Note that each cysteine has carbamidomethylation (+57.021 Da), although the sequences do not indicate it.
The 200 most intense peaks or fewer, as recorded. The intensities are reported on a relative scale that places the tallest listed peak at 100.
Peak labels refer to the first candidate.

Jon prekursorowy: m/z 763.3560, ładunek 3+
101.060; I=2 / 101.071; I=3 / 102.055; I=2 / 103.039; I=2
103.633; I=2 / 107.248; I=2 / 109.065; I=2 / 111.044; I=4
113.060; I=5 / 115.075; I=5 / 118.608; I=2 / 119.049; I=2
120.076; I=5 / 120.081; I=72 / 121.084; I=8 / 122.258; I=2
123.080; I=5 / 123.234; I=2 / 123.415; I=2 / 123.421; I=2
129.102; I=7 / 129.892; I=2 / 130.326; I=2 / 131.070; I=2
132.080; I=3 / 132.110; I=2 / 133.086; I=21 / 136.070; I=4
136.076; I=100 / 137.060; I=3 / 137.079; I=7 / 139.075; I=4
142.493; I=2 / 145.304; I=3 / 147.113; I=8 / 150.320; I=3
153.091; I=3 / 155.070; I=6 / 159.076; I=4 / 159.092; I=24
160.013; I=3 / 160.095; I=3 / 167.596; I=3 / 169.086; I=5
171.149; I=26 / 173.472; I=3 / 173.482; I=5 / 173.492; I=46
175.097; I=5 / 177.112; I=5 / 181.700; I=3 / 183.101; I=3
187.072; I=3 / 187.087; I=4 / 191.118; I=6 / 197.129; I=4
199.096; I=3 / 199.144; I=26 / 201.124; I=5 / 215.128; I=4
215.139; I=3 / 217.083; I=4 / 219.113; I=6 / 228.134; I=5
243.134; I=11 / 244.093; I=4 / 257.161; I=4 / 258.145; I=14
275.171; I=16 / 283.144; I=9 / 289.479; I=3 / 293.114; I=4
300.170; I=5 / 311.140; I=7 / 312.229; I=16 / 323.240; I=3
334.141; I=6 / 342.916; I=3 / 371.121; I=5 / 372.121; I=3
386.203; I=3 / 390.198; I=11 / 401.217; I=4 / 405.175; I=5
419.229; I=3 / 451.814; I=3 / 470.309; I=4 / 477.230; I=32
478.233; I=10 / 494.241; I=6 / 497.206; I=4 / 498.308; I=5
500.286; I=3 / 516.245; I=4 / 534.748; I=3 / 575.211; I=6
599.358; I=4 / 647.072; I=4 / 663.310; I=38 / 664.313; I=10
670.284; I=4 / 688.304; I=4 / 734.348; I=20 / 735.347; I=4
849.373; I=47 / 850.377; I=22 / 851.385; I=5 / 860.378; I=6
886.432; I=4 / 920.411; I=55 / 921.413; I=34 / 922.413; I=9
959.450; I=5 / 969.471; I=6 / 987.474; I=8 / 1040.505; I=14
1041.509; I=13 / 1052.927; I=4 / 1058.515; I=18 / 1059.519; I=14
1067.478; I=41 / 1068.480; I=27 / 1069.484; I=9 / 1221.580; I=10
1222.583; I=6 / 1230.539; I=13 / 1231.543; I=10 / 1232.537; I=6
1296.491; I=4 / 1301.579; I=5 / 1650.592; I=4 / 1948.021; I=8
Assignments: {"101.071": "Q immonium", "120.081": "F immonium", "121.084": "F immonium iso1", "129.102": "y1-H2O", "136.076": "Y immonium", "137.079": "Y immonium iso1", "147.113": "y1", "159.076": "AD-CO internal", "159.092": "W immonium", "160.095": "W immonium iso1", "171.149": "a2", "187.072": "AD internal", "191.118": "FA-CO internal", "199.144": "b2", "217.083": "TD internal", "219.113": "FA internal", "244.093": "DQ internal", "257.161": "y2-H2O", "258.145": "y2-NH3", "275.171": "y2", "283.144": "YF-CO internal", "300.170": "LW internal", "311.140": "YF internal", "312.229": "b3", "334.141": "FAD internal", "390.198": "y3", "401.217": "LWT internal", "405.175": "FADA internal", "470.309": "a4", "477.230": "y4", "478.233": "y4 iso1", "497.206": "YFAD internal", "498.308": "b4", "500.286": "VLWT internal", "516.245": "LWTD internal", "599.358": "b5", "663.310": "y5", "664.313": "y5 iso1", "734.348": "y6", "735.347": "y6 iso1", "849.373": "y7", "850.377": "y7 iso1", "851.385": "y7 iso2", "886.432": "b8", "920.411": "y8", "921.413": "y8 iso1", "922.413": "y8 iso2", "969.471": "b9-H2O", "987.474": "b9", "1040.505": "b10-H2O", "1041.509": "b10-H2O iso1", "1058.515": "b10", "1059.519": "b10 iso1", "1067.478": "y9", "1068.480": "y9 iso1", "1069.484": "y9 iso2", "1221.580": "b11", "1222.583": "b11 iso1", "1230.539": "y10", "1231.543": "y10 iso1", "1232.537": "y10 iso2", "1301.579": "y11"}
Candidate peptides:
1) VVLWTDGDTAYFADAWSDQK | 0.99
Modified residues: none; Monoisotopic mass: 2287.0433 Da; Error: +1.2 ppm; Matched intensity: 74%; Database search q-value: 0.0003; Protein match: Dopamine beta-hydroxylase (DBH, P09172); Position in protein: 101-120; Species: Homo sapiens; Order taken from the database: D6-D8

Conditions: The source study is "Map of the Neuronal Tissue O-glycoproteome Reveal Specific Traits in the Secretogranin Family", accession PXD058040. Species sampled: Homo sapiens. The study maps GalNAc-type O-glycosylation and glycosaminoglycan (GAG) attachment sites on neuronal proteins. These runs analyse GAG-glycopeptides from the secretome of wild-type SH-SY5Y neuroblastoma cells, used to identify GAG attachment sites, for example on Chromogranin A. Sample details: strain: SH-SY5Y; material: conditioned culture medium (secretome); genotype: wild type; medium: serum-free RPMI. The protein sample was treated with trypsin for digestion. Peptides were fragmented with HCD and the spectra were recorded on Orbitrap Fusion.